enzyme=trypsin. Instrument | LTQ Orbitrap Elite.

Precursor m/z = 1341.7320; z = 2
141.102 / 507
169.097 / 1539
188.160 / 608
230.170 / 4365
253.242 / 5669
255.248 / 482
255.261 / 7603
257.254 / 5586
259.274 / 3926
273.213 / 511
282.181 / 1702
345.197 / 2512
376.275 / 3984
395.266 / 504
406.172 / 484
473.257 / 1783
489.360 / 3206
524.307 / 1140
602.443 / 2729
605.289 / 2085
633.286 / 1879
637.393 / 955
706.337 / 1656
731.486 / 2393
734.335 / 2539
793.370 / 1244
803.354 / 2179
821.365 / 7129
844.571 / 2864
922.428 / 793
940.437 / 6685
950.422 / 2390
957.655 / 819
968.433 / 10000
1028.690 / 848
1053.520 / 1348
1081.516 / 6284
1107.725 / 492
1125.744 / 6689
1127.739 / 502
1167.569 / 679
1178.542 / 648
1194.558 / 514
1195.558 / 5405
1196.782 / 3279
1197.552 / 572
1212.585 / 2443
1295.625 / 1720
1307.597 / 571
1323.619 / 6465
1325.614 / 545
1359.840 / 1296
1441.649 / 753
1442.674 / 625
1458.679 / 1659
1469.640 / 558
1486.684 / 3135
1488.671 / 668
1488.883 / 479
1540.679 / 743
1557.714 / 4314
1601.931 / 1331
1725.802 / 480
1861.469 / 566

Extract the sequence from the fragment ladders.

The precursor ion at m/z 1341.7320 carries charge 2+, so its neutral mass is 2681.449 Da.

From the C-terminus, the y series, with water plus one proton (19.018) as its origin:
y1 376.275: +357.257 = K(+229.16)
y2 489.360: +113.085 = L/I
y3 602.443: +113.083 = L/I
y4 731.486: +129.043 = E
y5 844.571: +113.085 = L/I
y6 957.655: +113.084 = L/I
y7 1028.690: +71.035 = A
y8 1125.744: +97.054 = P
y9 1196.782: +71.038 = A
y10 1359.840: +163.058 = Y
y12 1601.931: +242.091 = a gap that could be N + Q
MH+ minus the last y ion: 1080.53 = a stretch that the mass alone does not identify

b ladder, starting at 1.007 for a proton, read from the N-terminus:
b1 345.197: +344.190 = D with the terminal +229.16
b2 473.257: +128.060 = Q
b3 633.286: +160.029 = C(+57.02)
b4 734.335: +101.049 = T
b5 821.365: +87.030 = S
b6 968.433: +147.068 = F
b7 1081.516: +113.083 = L/I
b8 1195.558: +114.042 = N
b9 1323.619: +128.061 = Q
b10 1486.684: +163.065 = Y
b11 1557.714: +71.030 = A
b13 1725.802: +168.088 = a gap that could be A + P

With a calculated mass of 2681.450 Da, (tmt)-DQC(cam)TSFINQYAPAILELLK(tmt) is the matched peptide. The mass differences alone cannot distinguish L from I.

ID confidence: almost certain
Matched peaks: 376.275 = y1 | 489.360 = y2 | 602.443 = y3 | 731.486 = y4 | 844.571 = y5 | 957.655 = y6 | 1028.690 = y7 | 1125.744 = y8 | 1196.782 = y9 | 1359.840 = y10 | 1601.931 = y12 | 345.197 = b1 | 473.257 = b2 | 633.286 = b3 | 734.335 = b4 | 821.365 = b5 | 968.433 = b6 | 1081.516 = b7 | 1195.558 = b8 | 1323.619 = b9 | 1486.684 = b10 | 1557.714 = b11 | 1725.802 = b13 | 1107.725 = y8-18 | 803.354 = b5-18 | 950.422 = b6-18 | 1178.542 = b8-17 | 1540.679 = b11-17 | 605.289 = a3 | 706.337 = a4 | 793.370 = a5 | 940.437 = a6 | 1053.520 = a7 | 1167.569 = a8 | 1295.625 = a9 | 1458.679 = a10 | 141.102 = int. AP-28 | 169.097 = int. AP | 282.181 = int. PAI | 395.266 = int. PAIL | 406.172 = int. NQY | 524.307 = int. PAILE | 637.393 = int. PAILEL | 230.170 = cleaved tag